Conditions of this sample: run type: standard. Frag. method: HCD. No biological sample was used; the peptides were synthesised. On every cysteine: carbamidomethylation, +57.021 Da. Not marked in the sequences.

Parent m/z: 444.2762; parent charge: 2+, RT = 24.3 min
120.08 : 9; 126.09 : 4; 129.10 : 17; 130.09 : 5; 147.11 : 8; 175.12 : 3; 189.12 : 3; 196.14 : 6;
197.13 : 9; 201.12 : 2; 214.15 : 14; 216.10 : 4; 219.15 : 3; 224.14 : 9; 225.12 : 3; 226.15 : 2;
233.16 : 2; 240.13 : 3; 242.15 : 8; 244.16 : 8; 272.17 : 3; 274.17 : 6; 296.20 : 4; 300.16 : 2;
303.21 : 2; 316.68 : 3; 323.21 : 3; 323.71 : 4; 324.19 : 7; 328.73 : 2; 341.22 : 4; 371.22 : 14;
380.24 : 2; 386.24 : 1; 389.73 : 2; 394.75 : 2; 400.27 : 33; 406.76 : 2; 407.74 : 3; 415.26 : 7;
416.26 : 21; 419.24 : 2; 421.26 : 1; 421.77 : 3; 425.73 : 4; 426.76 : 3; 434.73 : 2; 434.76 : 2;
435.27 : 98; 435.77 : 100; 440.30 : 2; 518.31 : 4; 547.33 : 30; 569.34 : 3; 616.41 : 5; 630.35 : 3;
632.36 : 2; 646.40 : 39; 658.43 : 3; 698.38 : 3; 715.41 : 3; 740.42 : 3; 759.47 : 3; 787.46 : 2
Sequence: QLVFPRK
Probability correct: 99%
Calculated mass: 886.5389 Da
Share of listed intensity explained: 56%
Order taken from the database: none
Peak assignments:
120.08 → imm F
129.10 → y1-18
130.09 → y1-17
147.11 → y1
214.15 → a2
224.14 → b2-18
225.12 → b2-17
242.15 → b2
274.17 → y4^2
303.21 → y2
323.21 → b3-18
323.71 → y5^2
324.19 → b3-17
341.22 → b3
371.22 → b6^2
380.24 → y6^2
400.27 → y3
435.27 → prec-18^2
547.33 → y4
646.40 → y5